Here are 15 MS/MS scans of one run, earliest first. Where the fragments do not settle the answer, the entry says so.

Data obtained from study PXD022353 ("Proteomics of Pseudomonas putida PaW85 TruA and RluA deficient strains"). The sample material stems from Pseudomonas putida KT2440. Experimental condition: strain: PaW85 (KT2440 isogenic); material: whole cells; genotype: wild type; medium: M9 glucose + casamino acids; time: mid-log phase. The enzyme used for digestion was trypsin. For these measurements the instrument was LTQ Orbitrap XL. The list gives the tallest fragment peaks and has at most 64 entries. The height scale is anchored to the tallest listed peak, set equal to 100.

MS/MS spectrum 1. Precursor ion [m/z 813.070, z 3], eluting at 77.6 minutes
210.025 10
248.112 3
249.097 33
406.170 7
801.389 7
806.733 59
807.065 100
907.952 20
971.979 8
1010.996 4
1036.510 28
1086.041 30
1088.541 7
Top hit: EHVEQGAVTEGYHADRQEILR
Conf.: low
Other possibilities: QHVEQGAVTEGYHADREQILR as its M+1 isotope - very low; QHVEQGAVTEGYHADRQEILR as its M+1 isotope - very low
Another sequence also explains some of the peaks.
What each peak is for the leading candidate:
* 248.112 = b(4) 2+
* 249.097 = b(2)-H2O
* 807.065 = p-H2O 3+
* 907.952 = y(16) 2+
* 971.979 = y(17) 2+
* 1036.510 = y(18) 2+
* 1086.041 = y(19) 2+

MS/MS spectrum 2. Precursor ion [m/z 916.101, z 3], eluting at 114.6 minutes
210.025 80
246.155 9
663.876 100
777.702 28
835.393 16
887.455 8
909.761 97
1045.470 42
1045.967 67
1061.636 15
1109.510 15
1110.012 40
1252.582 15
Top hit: ELGDLKENAEYHAAREEQGMVEAR as its M+1 isotope
Conf.: low
Other possibilities: ELGDLKEN(+0.98)AEYHAAREEQGMVEAR - very low
The 1 Da shift has two readings: isotope or deamidation.
What each peak is for the leading candidate:
* 246.155 = y(2)
* 909.761 = p-H2O 3+
* 1045.470 = y(18) 2+
* 1045.967 = y(18) 2+ 13C
* 1109.510 = y(19) 2+
* 1110.012 = y(19) 2+ 13C

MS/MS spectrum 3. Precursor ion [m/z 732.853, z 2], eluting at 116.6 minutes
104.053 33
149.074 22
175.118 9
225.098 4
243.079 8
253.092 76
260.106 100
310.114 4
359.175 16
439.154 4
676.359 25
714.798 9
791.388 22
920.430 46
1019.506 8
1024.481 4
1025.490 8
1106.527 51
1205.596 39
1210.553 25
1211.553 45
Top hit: MQVSVEN(+0.98)TSALER
Conf.: very high
Stretches of unproven order: M1-Q2, T8-E12
What each peak is:
* 104.053 = imm(M)
* 175.118 = y(1)
* 243.079 = b(2)-NH3
* 260.106 = b(2)
* 359.175 = b(3)
* 676.359 = y(6)
* 791.388 = y(7)
* 920.430 = y(8)
* 1019.506 = y(9)
* 1106.527 = y(10)
* 1205.596 = y(11)

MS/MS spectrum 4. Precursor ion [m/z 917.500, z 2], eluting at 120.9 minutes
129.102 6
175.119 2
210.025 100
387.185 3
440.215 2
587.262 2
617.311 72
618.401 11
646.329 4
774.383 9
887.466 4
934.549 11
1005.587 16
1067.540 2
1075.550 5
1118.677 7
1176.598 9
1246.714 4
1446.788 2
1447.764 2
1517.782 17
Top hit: ADVTAEQLAGMKPVFKK as its M+1 isotope
Conf.: low
Other possibilities: GEVTAEQLAGMKPVFKK as its M+1 isotope - very low
Another sequence also explains some of the peaks.
What each peak is for the leading candidate:
* 129.102 = y(1)-H2O
* 387.185 = b(4)
* 440.215 = b(5)-H2O
* 587.262 = b(6)
* 618.401 = y(5)
* 934.549 = y(8)
* 1005.587 = y(9)
* 1118.677 = y(10)
* 1246.714 = y(11)
* 1446.788 = y(13)

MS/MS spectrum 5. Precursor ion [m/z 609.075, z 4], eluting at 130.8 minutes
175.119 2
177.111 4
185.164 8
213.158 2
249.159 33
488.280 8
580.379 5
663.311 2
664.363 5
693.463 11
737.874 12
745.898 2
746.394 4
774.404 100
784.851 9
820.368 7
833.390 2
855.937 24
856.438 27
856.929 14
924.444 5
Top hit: KQPLIIVAGADYGQGSSRDWAAK as its M+2 isotope
Conf.: high
Stretches of unproven order: K1-I5, G9-D11, Y12-S17, R18-K23
What each peak is:
* 580.379 = b(5)
* 663.311 = y(12) 2+
* 693.463 = b(6)
* 746.394 = y(6)
* 784.851 = y(15) 2+
* 820.368 = y(16) 2+

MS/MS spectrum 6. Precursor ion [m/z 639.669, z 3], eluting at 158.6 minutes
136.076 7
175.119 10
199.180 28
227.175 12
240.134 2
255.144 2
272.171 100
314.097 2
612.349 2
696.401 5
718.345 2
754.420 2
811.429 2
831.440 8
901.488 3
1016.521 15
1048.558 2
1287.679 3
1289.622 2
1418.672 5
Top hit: LLEDSAPAAFFAAPKDPR as its M+1 isotope
Conf.: high
Stretches of unproven order: E3-A6, P7-A9, P14-D16
What each peak is:
* 175.119 = y(1)
* 199.180 = a(2)
* 227.175 = b(2)
* 240.134 = internal APA
* 255.144 = y(2)-NH3
* 272.171 = y(2)
* 612.349 = y(5)
* 754.420 = y(7)
* 901.488 = y(8)
* 1048.558 = y(9)
* 1287.679 = y(12)

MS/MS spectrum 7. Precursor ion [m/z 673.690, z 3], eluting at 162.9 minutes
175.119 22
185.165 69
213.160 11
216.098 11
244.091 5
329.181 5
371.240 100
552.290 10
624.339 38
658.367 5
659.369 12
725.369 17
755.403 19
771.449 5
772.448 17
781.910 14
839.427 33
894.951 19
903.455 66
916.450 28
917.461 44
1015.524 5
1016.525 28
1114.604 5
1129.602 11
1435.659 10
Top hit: LVQDLSDTRLDLYDPVR as its M+1 isotope
Conf.: high
Stretches of unproven order: L1-V2, S6-D7, T8-D14, P15-V16
What each peak is:
* 175.119 = y(1)
* 185.165 = a(2)
* 213.160 = b(2)
* 216.098 = internal QD-CO
* 244.091 = internal QD
* 371.240 = y(3)
* 624.339 = y(10) 2+
* 725.369 = y(12) 2+
* 781.910 = y(13) 2+
* 839.427 = y(14) 2+
* 903.455 = y(15) 2+
* 1129.602 = y(9)-NH3

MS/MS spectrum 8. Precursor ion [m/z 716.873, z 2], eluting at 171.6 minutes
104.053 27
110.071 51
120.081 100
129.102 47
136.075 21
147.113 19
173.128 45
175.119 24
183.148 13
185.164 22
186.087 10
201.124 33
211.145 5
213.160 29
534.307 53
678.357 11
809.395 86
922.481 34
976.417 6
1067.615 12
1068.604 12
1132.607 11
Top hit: ANGGPLIMEVQFR as its M+1 isotope
Conf.: very high
Stretches of unproven order: A1-N2, G3-L6, E9-F12
What each peak is:
* 104.053 = imm(M)
* 120.081 = imm(F)
* 175.119 = y(1)
* 183.148 = internal PL-CO
* 186.087 = b(2)
* 211.145 = internal PL
* 678.357 = y(5)
* 809.395 = y(6)
* 922.481 = y(7)

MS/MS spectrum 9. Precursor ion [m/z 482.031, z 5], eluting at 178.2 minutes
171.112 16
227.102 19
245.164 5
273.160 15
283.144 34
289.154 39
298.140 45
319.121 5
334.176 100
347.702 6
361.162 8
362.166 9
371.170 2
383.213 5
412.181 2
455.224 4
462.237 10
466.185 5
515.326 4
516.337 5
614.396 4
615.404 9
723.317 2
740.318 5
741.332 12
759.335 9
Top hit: EGFETEHYIDIFDGGPTLHAR as its M+2 isotope
Conf.: very low
What each peak is:
* 347.702 = y(6) 2+
* 383.213 = y(3)
* 462.237 = y(9) 2+
* 741.332 = b(12) 2+

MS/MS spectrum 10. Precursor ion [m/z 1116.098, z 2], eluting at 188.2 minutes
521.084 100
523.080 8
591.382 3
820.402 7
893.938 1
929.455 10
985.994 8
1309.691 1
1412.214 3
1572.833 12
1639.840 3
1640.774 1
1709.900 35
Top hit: LFHRDGEEVILSGADFALLK as its M+1 isotope
Conf.: high
Stretches of unproven order: L1-L11, S12-D15, L19-K20
What each peak is:
* 591.382 = y(5)
* 820.402 = b(15) 2+
* 893.938 = b(16) 2+
* 929.455 = b(17) 2+
* 985.994 = b(18) 2+
* 1309.691 = b(11)

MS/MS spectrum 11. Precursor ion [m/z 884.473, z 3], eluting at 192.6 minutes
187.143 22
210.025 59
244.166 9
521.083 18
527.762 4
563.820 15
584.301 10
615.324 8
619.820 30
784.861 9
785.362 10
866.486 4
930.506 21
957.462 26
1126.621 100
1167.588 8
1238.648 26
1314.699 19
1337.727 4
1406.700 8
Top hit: GLITDRN(+0.98)GEPLAVSTPVTTLWANPK
Conf.: moderate
What each peak is:
* 244.166 = y(2)
* 527.762 = b(10) 2+
* 563.820 = y(10) 2+
* 584.301 = b(11) 2+
* 615.324 = y(5)
* 619.820 = b(12) 2+
* 930.506 = y(8)
* 957.462 = b(9)
* 1126.621 = y(10)
* 1167.588 = b(11)
* 1238.648 = b(12)
* 1314.699 = y(12)
* 1337.727 = b(13)
* 1406.700 = b(14)-H2O

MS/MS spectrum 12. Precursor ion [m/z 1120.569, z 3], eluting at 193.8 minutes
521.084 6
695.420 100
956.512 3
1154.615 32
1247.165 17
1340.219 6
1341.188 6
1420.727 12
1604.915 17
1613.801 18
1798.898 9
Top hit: AYTALC(+57.02)WGQPALDSGSIDLPLRYDPPTKPR as its M+1 isotope
Conf.: low
What each peak is:
* 695.420 = y(6)
* 956.512 = y(17) 2+
* 1154.615 = y(21) 2+
* 1247.165 = y(23) 2+
* 1340.219 = y(24) 2+

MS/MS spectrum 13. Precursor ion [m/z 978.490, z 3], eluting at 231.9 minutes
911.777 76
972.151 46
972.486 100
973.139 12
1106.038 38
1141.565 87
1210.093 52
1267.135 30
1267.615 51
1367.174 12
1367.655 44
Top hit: VVSLN(+0.98)HAELIELYEIRESLEGMAC(+57.02)R as its M+1 isotope
Conf.: low
Other possibilities: VVSLNHAELIELYEIRESLEGMAC(+57.02)R as its M+2 isotope - very low; VVSLNHAELLELYEIRESLEGMAC(+57.02)R as its M+2 isotope - very low
What each peak is for the leading candidate:
* 972.151 = p-H2O 3+
* 972.486 = p-NH3 3+
* 1106.038 = y(18) 2+
* 1141.565 = y(19) 2+
* 1210.093 = y(20) 2+
* 1267.615 = y(21) 2+
* 1367.655 = y(23) 2+

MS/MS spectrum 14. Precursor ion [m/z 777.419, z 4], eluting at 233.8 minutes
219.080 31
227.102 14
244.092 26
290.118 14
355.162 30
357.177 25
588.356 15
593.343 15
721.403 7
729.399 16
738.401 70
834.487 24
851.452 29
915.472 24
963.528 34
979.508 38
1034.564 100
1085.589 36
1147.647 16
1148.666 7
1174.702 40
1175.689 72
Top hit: KWIGSEFKPSTLTPEQQLAELQWFIK as its M+2 isotope
Conf.: high
Stretches of unproven order: K1-T13, P14-E15, W23-K26
What each peak is:
* 227.102 = internal PE
* 355.162 = internal PEQ
* 593.343 = y(4)
* 721.403 = y(5)
* 729.399 = b(13)-H2O 2+
* 738.401 = b(13) 2+
* 834.487 = y(6)
* 851.452 = b(15) 2+
* 915.472 = b(16) 2+
* 963.528 = y(7)
* 979.508 = b(17) 2+
* 1034.564 = y(8)
* 1147.647 = y(9)

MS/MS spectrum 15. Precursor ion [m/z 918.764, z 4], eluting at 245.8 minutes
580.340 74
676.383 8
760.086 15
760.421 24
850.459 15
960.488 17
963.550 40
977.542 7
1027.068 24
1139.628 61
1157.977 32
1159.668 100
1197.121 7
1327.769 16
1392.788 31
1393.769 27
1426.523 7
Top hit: VVEQVVRPTGLVDPQVEVRPALTQVDDLLSEIR as its M+2 isotope
Conf.: low
What each peak is:
* 760.086 = y(20) 3+
* 760.421 = y(20) 3+ 13C
* 850.459 = b(16)-NH3 2+
* 960.488 = y(8)
* 977.542 = y(17) 2+
* 1027.068 = y(18) 2+
* 1139.628 = y(20) 2+
* 1157.977 = y(31) 3+
* 1197.121 = y(21) 2+
* 1392.788 = b(13)